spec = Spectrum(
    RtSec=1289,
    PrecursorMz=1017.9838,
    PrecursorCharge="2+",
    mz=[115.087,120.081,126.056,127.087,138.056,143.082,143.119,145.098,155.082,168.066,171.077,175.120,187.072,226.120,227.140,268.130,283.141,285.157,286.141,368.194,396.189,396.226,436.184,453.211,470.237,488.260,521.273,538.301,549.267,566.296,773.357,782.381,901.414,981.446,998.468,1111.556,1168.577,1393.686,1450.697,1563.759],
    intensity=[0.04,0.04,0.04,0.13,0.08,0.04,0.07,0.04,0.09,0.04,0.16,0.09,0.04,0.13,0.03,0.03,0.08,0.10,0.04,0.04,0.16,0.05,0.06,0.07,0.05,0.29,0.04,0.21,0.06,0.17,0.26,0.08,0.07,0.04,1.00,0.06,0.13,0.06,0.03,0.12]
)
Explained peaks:
ion	m/z
y1+ +R	175.120
y4+ +QGQ	488.260
y7+ +P[Oxidation]GD	773.357
y9+ +GA	901.414
y10+ +P	998.468
y11+ +L	1111.556
y12+ +G	1168.577
y14+ +PQ	1393.686
y15+ +G	1450.697
y16+ +P[Oxidation]	1563.759
y16++	782.381
b3+ +GLD	286.141
y10-NH3+	981.446
b3-H2O+	268.130
a2+	143.119
int. GP-CO	127.087
int. P[Oxidation]G-CO	143.082
int. GP	155.082
int. P[Oxidation]G	171.077
int. GE	187.072
int. PQ	226.120
int. GPQ	283.141
int. P[Oxidation]GPQ	396.189
int. PQGL	396.226
int. P[Oxidation]GPQG	453.211
int. P[Oxidation]GPQGL	566.296
Match: GLDGEP[Oxidation]GPQGLPGAP[Oxidation]GDQGQR - 0.75

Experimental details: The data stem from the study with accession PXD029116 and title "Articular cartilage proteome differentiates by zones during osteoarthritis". The origin of the sample is Homo sapiens. Sample conditions: material: articular cartilage; extract: deep zone. Protein cleavage by trypsin. MS used: Q Exactive.